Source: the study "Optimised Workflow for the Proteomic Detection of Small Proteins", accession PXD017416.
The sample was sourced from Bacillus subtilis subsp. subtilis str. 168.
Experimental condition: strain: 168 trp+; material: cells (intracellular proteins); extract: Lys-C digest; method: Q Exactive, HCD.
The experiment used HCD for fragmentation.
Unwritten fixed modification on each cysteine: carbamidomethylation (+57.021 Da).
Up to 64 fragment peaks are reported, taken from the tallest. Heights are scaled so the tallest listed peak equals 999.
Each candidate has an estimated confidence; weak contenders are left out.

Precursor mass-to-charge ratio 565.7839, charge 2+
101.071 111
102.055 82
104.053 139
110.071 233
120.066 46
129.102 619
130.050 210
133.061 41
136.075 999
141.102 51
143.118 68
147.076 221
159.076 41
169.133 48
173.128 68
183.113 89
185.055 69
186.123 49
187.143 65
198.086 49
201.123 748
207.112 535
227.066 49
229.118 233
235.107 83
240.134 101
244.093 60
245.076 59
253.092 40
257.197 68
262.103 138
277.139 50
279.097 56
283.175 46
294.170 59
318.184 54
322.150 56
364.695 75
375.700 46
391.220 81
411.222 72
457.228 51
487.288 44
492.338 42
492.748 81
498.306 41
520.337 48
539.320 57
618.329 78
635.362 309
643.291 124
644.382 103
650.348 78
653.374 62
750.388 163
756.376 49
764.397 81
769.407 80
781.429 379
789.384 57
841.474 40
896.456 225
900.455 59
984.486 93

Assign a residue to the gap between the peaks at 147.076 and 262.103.
Peak-to-peak difference 115.027; matches aspartate (D), residue mass 115.027.

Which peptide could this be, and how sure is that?
AYDHRILDQ (very strong, 99%)

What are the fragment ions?
101.071 -> immonium Q; 110.071 -> immonium H; 130.050 -> y_1-NH3; 136.075 -> immonium Y; 147.076 -> y_1; 201.123 -> int. LD-CO; 207.112 -> a_2; 229.118 -> int. LD; 235.107 -> b_2; 244.093 -> y_2-H2O; 245.076 -> y_2-NH3; 253.092 -> int. DH; 262.103 -> y_2; 279.097 -> int. YD; 322.150 -> b_5^2+; 391.220 -> y_6^2+; 492.748 -> b_8^2+; 520.337 -> int. HRIL; 643.291 -> b_5; 756.376 -> b_6; 764.397 -> y_6-NH3; 781.429 -> y_6; 896.456 -> y_7; 984.486 -> b_8

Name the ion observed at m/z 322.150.
Ion b_5^2+ is the peak at m/z 322.150: the first 5 residues (AYDHR), charge 2+.

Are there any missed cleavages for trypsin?
Yes; the enzyme missed 1, after R5.

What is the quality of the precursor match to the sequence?
Calculated m/z: 565.7831; error: +1.4 ppm.